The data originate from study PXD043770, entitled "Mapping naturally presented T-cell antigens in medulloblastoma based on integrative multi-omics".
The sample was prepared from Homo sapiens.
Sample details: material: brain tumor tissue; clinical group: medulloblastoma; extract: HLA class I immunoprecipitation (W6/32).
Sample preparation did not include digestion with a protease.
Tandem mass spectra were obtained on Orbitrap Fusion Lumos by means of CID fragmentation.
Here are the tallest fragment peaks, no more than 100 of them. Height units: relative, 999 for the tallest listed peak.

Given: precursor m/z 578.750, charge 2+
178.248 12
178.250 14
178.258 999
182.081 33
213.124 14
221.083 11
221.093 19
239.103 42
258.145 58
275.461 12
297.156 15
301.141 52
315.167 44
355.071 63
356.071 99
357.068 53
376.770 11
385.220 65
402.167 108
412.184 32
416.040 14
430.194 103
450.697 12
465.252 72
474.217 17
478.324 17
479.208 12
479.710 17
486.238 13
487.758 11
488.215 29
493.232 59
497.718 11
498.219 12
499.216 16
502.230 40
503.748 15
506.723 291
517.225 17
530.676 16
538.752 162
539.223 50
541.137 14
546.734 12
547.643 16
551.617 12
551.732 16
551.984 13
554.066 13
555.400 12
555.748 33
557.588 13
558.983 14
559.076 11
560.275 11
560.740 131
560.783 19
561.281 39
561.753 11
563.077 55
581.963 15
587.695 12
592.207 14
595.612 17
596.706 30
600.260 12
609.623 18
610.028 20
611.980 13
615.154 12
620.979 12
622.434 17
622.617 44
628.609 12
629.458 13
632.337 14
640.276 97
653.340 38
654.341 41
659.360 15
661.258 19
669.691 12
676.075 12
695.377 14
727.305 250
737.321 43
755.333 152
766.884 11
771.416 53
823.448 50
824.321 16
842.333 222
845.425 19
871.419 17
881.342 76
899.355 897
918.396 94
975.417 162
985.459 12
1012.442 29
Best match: SGIGDSTHYGY
Reliability: 99%
Also possible: none
Modifications: none; Formula: C50H69N13O19; Calculated mass: 1155.4833 Da; Cleavages seen: 9 of 10; From protein: Sodium/potassium-transporting ATPase subunit beta-2 (ATP1B2, P14415); Protein positions: 161-171; Organism: Homo sapiens; Observed mass: 1155.485 Da; Residues whose order the peaks leave open: S1-G2
Identified fragments: 182.081 is y(1); 221.093 is y(2)-H2O; 239.103 is y(2); 258.145 is b(3); 297.156 is b(4)-H2O; 315.167 is b(4); 402.167 is y(3); 412.184 is b(5)-H2O; 430.194 is b(5); 450.697 is b(9)-H2O^2; 479.208 is b(10)-H2O^2; 488.215 is b(10)^2; 497.718 is y(9)-H2O^2; 498.219 is y(9)-H2O^2 isotope; 499.216 is b(6)-H2O; 506.723 is y(9)^2; 517.225 is b(6); 539.223 is y(4); 600.260 is b(7)-H2O; 640.276 is y(5); 727.305 is y(6); 737.321 is b(8)-H2O; 755.333 is b(8); 824.321 is y(7)-H2O; 842.333 is y(7); 881.342 is y(8)-H2O; 899.355 is y(8); 918.396 is b(9); 975.417 is b(10); 1012.442 is y(9)